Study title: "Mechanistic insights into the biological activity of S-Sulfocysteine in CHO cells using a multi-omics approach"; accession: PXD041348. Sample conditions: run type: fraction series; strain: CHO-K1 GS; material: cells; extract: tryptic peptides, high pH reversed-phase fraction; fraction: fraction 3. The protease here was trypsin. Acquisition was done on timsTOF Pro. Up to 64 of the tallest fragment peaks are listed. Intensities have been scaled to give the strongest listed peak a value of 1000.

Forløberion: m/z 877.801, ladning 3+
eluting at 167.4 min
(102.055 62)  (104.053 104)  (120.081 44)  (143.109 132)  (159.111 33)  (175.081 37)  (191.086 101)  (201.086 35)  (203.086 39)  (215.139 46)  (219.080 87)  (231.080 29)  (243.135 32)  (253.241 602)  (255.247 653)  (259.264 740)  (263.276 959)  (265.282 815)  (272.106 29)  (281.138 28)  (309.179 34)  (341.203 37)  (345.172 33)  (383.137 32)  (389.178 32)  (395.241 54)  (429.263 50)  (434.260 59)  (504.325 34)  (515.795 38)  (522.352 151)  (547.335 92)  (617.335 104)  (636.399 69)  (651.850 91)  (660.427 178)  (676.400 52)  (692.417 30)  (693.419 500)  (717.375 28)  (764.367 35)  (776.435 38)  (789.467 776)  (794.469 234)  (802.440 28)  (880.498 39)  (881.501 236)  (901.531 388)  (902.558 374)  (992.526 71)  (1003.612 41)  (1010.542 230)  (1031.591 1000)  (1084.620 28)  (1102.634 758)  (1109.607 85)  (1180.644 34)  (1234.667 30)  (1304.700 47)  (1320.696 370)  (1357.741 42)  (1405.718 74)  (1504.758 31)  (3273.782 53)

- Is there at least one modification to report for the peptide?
  Yes, the following: a TMTpro tag on the N-terminus and a TMTpro tag on K19.

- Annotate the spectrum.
  522.352 y2, 636.399 y3, 693.419 y4, 794.469 y5, 881.501 y6, 1010.542 y7, 1109.607 y8, 1180.644 y9, 434.260 b1, 547.335 b2, 660.427 b3, 789.467 b4, 902.558 b5, 1031.591 b6, 1102.634 b7, 1320.696 b9, 676.400 y4-NH3, 992.526 y7-H2O, 1084.620 b7-H2O, 1504.758 b11-H2O, 191.086 int(MS-CO), 201.086 int(EA), 203.086 int(AM), 215.139 int(LE-CO), 219.080 int(MS), 243.135 int(LE), 102.055 immonium E, 104.053 immonium M

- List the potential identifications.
  (tmtpro)-ELLELEAMSMAVESTGNAK(tmtpro), 0.99